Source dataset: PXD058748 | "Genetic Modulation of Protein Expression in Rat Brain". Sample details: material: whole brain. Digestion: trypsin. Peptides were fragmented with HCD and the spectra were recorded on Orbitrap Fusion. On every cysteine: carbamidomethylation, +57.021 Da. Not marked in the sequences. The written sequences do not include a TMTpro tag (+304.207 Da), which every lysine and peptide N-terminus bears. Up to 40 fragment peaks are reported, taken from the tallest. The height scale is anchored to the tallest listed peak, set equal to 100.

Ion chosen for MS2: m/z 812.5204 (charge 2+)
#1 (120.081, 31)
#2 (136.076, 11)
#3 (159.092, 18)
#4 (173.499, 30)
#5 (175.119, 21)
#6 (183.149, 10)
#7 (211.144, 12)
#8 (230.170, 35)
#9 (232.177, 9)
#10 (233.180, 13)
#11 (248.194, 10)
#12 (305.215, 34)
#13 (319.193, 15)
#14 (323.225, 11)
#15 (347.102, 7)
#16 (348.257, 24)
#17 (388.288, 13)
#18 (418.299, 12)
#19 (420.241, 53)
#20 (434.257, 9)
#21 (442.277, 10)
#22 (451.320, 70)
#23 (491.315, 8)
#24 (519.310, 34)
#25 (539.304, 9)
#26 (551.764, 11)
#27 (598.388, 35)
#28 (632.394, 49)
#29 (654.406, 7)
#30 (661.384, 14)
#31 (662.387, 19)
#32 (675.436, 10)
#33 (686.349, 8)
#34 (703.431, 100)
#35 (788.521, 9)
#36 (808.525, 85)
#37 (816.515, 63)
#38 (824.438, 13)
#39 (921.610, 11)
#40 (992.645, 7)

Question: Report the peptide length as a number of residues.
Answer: 9 residues.

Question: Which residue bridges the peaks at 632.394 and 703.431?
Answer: With a residue mass of 71.037, alanine (A) matches the gap of 71.037.

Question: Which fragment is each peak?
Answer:
immonium F 120.081
LP-CO internal 183.149
LP internal 211.144
whole tag 305.215
b_1 420.241
y_1 451.320
a_2 491.315
b_2 519.310
y_2 598.388
b_3 632.394
a_4 675.436
b_4 703.431
a_5 788.521
y_4 808.525
b_5 816.515
y_5 921.610
y_6 992.645

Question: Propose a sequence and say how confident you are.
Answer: DVLALPIFK (confidence 99%)

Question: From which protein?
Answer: Upstream-binding protein 1 (Ubp1, A0A8I6GFC7), residues 128 to 136 (shared; other genes: 2).